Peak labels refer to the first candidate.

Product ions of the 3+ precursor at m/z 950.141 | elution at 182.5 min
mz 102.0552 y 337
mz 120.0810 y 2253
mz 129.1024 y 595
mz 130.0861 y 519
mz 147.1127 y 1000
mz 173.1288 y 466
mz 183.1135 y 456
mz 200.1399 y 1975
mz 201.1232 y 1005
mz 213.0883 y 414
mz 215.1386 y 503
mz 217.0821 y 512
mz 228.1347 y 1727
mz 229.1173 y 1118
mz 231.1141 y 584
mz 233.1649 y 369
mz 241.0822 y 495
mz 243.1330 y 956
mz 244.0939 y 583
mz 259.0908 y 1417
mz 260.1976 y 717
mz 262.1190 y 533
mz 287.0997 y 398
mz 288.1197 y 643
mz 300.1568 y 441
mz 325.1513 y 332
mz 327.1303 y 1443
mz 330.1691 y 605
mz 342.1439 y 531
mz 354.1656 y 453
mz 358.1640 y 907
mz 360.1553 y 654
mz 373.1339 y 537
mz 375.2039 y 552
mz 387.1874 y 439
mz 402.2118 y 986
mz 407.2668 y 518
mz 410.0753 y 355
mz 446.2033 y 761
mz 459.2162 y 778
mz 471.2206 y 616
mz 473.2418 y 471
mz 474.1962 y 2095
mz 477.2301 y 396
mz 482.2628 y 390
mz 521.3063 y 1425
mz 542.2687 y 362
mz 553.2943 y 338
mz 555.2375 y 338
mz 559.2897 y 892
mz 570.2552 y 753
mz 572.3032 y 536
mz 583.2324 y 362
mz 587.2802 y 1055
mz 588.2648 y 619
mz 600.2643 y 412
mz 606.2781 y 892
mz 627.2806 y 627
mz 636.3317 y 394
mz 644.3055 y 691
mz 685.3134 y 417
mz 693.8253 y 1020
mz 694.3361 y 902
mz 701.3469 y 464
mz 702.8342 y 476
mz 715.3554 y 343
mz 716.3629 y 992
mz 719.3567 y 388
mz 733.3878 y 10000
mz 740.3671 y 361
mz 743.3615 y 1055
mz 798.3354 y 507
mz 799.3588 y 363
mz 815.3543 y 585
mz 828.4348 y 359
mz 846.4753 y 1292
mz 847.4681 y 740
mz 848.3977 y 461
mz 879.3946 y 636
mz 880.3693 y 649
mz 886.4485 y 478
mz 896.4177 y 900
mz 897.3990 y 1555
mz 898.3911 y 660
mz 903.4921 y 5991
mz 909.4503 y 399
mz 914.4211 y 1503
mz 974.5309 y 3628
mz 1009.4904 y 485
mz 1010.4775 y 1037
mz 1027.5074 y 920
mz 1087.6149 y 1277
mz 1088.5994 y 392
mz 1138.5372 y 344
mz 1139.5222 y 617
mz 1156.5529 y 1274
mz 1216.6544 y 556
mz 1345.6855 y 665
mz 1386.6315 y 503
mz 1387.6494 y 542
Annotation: 147.1127 y1 +K, 260.1976 y2 +I, 407.2668 y3 +F, 521.3063 y4 +N, 636.3317 y5 +D, 733.3878 y6 +P, 846.4753 y7 +L, 903.4921 y8 +G, 974.5309 y9 +A, 1087.6149 y10 +L, 1216.6544 y11 +E, 1345.6855 y12 +E, 228.1347 b2 +NL, 471.2206 b4 +NE, 600.2643 b5 +E, 815.3543 b7 +NT, 914.4211 b8 +V, 1027.5074 b9 +L, 1156.5529 b10 +E, 129.1024 y1-H2O, 130.0861 y1-NH3, 716.3629 y6-NH3, 325.1513 b3-NH3, 583.2324 b5-NH3, 798.3354 b7-NH3, 896.4177 b8-H2O, 897.3990 b8-NH3, 1009.4904 b9-H2O, 1010.4775 b9-NH3, 1138.5372 b10-H2O, 1139.5222 b10-NH3, 1387.6494 b12-NH3, 200.1399 a2, 173.1288 int TV-CO, 183.1135 int TV-H2O, 201.1232 int TV, 213.0883 int PD, 215.1386 int LE-CO, 229.1173 int VE, 241.0822 int EE-H2O, 243.1330 int LE, 244.0939 int NE, 259.0908 int EE, 262.1190 int NF, 327.1303 int PDN, 330.1691 int TVE, 358.1640 int VEE, 373.1339 int NEE, 375.2039 int NFI, 474.1962 int PDNF, 587.2802 int PDNFI, 102.0552 immonium E, 120.0810 immonium F
Best hit: NLNEENTVLEFTVEELAGLPDNFIK [confident]
Theoretical neutral mass: 2847.4178 Da; Share of listed intensity explained: 71%; Backbone bonds with an ion: 19 of 24; Source protein: Peptidase M3A/M3B catalytic domain-containing protein (DPMN_137529, A0A9D4G236); Residues: 165-189; Precursor neutral mass: 2847.401 Da; Stretches of unproven order: N1-L2, N3-E4, N6-T7, F11-V13

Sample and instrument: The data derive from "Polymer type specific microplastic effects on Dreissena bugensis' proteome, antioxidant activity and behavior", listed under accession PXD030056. Sample origin: Dreissena rostriformis bugensis. The sample: material: digestive gland. Digestion enzyme: trypsin. The instrument was Q Exactive HF-X.